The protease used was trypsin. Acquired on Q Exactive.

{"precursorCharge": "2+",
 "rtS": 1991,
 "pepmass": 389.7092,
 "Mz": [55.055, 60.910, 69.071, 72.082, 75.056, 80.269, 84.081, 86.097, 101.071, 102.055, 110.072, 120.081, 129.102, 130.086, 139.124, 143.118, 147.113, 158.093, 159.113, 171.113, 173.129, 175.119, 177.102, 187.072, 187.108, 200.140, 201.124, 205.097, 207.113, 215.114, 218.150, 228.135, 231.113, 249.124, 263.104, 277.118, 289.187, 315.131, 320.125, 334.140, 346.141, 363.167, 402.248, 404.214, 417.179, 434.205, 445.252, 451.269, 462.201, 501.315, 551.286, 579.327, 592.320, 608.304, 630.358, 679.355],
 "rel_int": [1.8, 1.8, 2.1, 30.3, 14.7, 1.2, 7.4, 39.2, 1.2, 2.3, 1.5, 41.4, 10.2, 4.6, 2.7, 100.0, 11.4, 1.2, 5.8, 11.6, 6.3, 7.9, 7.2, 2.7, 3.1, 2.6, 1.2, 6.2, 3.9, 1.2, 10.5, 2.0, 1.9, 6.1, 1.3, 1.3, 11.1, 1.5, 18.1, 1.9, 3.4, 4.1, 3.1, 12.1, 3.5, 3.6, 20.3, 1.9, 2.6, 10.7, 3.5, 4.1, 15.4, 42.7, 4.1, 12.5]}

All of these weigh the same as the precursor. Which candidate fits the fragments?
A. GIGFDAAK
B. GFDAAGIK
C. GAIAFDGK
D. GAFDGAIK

Candidate A. b and y ions matched to peaks: 8 for A, 4 for B, 1 for C and 1 for D.

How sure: high, 99%
What each peak is: 147.113: y1; 218.150: y2; 289.187: y3; 404.214: y4; 551.286: y5; 608.304: y6; 171.113: b2; 228.135: b3; 129.102: y1-18; 130.086: y1-17; 201.124: y2-17; 143.118: a2; 200.140: a3; 177.102: int(GF-28); 187.072: int(DA); 205.097: int(GF); 263.104: int(FD); 320.125: int(GFD); 334.140: int(FDA); 84.081: imm. K-17; 86.097: imm. L/I; 120.081: imm. F